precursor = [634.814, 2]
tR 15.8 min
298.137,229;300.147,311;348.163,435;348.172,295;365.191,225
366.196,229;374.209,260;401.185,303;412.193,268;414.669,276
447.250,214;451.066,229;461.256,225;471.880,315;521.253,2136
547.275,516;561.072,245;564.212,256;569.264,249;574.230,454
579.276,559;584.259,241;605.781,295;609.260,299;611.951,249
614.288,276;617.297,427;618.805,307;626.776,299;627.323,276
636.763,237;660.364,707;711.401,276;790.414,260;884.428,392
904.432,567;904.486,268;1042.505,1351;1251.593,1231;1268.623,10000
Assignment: LNHDEISVEGR
Match confidence: 0.90
Modifications: none; Chemical formula: C52H85N17O20; Monoisotopic mass: 1267.6157 Da; Matched intensity: 58%; Bond coverage: 4 of 10; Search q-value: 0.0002; Source protein: Phenazine biosynthesis protein, PhzF family (BruAb1_0110, Q57FQ8); Order taken from the database: L1-N2, D4-E5, S7-R11
Marked peaks:
1268.623	prec
521.253	y9 2+
660.364	y6
904.432	y8
547.275	y5
348.163	b3-NH3
609.260	b5
569.264	y10-H2O 2+
365.191	b3

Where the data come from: The biological source of the sample is Brucella abortus. Sample conditions: material: cell lysate; extract: Strep-tag affinity pull-down of MpcA (MagStrep XT beads). Enzymatic digestion was performed using trypsin. Source instrument: timsTOF Pro.